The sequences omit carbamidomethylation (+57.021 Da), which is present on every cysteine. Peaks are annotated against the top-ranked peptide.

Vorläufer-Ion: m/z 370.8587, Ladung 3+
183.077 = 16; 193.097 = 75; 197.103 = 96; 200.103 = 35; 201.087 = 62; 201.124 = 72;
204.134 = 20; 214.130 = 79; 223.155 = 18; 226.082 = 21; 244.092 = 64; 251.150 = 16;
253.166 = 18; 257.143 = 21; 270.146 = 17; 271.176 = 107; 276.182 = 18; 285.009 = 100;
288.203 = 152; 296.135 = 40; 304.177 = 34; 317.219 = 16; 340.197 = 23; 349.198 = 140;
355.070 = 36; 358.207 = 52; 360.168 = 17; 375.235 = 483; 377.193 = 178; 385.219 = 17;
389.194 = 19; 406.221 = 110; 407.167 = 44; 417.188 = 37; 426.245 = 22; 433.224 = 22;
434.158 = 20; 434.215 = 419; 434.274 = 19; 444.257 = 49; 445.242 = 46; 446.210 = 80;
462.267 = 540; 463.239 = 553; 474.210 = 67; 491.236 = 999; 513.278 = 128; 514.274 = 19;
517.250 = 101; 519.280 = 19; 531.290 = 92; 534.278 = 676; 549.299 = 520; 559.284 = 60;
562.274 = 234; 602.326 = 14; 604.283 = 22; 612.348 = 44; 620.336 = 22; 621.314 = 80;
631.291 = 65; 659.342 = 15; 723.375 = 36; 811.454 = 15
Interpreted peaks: y2 = 288.203, y3 = 375.235, y4 = 462.267, y5 = 549.299, y6 = 620.336, b2 = 214.130, b3 = 377.193, b4 = 434.215, b5 = 491.236, b6 = 562.274, y2-NH3 = 271.176, y3-NH3 = 358.207, y4-H2O = 444.257, y4-NH3 = 445.242, y5-H2O = 531.290, y6-H2O = 602.326, y7-H2O = 659.342, b2-NH3 = 197.103, b3-NH3 = 360.168, b4-NH3 = 417.188, b5-NH3 = 474.210, b7-H2O = 631.291, a3 = 349.198, a4 = 406.221, a5 = 463.239, a6 = 534.278, internal SL = 201.124
Assignment: RGYGGASSSLR (prob. 99%)
Modified residues: none
Formula: C45H75N17O16
Intensity explained: 80%
Bonds covered: 8 of 10
Protein match: Uncharacterized protein (LMXM_25_2200, E9AXV4)
Order not shown by the fragments: R1-G2, L10-R11

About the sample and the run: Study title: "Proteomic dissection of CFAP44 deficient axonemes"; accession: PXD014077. Sampled organism(s): Leishmania mexicana MHOM/GT/2001/U1103. Sample details: strain: MHOM/GT/2001/U1103 Cas9 T7; material: flagellar skeletons (axonemes) of promastigotes; genotype: parental (Cas9 T7); extract: detergent- and salt-insoluble flagellar skeleton fraction. Peptides were generated by digestion with trypsin. Instrument: Q Exactive, HCD.